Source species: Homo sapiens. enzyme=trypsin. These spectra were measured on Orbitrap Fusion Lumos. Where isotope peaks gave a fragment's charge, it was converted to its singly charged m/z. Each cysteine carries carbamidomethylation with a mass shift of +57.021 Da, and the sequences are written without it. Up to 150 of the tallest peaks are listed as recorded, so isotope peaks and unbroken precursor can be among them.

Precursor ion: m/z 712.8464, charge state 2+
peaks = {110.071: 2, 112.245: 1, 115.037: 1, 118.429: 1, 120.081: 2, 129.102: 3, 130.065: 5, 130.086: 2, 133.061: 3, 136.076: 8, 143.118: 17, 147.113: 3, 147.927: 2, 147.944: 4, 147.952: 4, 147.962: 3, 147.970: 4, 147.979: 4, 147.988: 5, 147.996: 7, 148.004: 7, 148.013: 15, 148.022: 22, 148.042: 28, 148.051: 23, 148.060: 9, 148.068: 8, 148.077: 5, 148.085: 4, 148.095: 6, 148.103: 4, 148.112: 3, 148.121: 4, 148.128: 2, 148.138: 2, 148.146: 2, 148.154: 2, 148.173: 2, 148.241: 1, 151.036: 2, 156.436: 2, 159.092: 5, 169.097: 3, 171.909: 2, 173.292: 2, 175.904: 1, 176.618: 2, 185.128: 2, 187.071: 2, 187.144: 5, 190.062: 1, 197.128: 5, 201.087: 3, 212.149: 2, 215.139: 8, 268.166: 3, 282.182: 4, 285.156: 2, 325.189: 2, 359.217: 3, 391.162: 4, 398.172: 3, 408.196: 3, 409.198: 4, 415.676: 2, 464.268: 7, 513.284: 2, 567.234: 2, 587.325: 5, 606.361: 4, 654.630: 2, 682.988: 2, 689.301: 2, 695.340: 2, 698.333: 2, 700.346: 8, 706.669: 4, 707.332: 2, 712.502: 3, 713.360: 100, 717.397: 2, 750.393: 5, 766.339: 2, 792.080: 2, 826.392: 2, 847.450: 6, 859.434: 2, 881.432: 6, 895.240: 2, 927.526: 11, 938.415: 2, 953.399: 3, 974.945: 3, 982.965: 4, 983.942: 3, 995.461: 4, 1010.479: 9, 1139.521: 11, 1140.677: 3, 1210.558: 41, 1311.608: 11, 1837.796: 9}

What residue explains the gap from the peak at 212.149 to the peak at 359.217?
A residue mass of 147.068, that of phenylalanine (F), matches the observed gap of 147.068.

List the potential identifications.
ITAEEMYDIFGK[+8.0142] (99%)

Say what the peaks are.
{"120.08": "immonium F", "136.08": "immonium Y", "187.14": "a2", "197.13": "b2-18", "212.15": "y2", "215.14": "b2", "268.17": "b3-18", "359.22": "y3", "587.33": "y5", "750.39": "y6", "881.43": "y7", "953.40": "b8", "1010.48": "y8", "1139.52": "y9", "1210.56": "y10", "1311.61": "y11"}

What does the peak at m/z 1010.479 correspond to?
m/z 1010.479 corresponds to y8, i.e. the last 8 residues (EMYDIFGK), charge 1+.

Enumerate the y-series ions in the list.
y2, y3, y5, y6, y7, y8, y9, y10 and y11.